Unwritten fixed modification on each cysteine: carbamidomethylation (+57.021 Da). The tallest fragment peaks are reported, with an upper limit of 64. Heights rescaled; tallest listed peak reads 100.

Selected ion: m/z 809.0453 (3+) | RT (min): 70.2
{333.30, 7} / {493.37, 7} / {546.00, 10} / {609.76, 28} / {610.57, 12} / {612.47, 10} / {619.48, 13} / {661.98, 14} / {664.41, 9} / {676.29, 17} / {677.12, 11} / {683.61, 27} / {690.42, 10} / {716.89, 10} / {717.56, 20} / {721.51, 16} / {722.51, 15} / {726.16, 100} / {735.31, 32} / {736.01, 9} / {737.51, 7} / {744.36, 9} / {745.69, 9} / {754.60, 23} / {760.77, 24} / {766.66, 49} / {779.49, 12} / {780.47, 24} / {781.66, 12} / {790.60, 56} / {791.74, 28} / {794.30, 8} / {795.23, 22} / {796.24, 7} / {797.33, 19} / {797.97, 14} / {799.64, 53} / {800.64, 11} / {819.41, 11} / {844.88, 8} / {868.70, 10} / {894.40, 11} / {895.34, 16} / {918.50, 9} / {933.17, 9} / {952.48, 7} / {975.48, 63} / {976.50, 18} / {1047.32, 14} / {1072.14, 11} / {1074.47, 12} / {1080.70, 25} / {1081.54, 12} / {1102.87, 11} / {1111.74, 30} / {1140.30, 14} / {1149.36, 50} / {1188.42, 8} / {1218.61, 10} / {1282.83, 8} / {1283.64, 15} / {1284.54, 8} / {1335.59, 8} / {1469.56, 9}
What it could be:
#1 KHNEIDHSEFNVGVEEEVEGK, confident
Mass error: -2.2 ppm
Cleavages seen: 13 of 20
Protein match: rRNA-processing protein EBP2 (EBP2, P36049)
Protein positions: 345-365
Observed mass: 2424.114 Da
Residues the ladder does not order: N3-D6, H7-E9, E17-V18, G20-K21
Annotation: 333.30 = y(3), 546.00 = b(9)++, 619.48 = b(10)++, 676.29 = b(11)++, 690.42 = y(6), 716.89 = b(12)-H2O++, 726.16 = b(12)++, 737.51 = b(6), 754.60 = b(13)++, 766.66 = y(20)+++, 819.41 = y(7), 844.88 = y(15)++, 868.70 = b(15)++, 918.50 = y(8), 933.17 = b(16)++, 975.48 = y(9), 976.50 = y(9) iso1, 1047.32 = b(18)++, 1074.47 = y(10), 1080.70 = y(19)++, 1111.74 = b(19)++, 1140.30 = b(20)++ or y(20)-H2O++, 1149.36 = y(20)++, 1188.42 = y(11), 1335.59 = y(12)

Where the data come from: The sample comes from Saccharomyces cerevisiae. Sample conditions: run type: fraction series; material: mother cells; time: one synchronized cell cycle from virgin G1 cells; fraction: 5. The digesting enzyme was trypsin. Run on LTQ Orbitrap. Fragment m/z values are accurate only to about 0.5.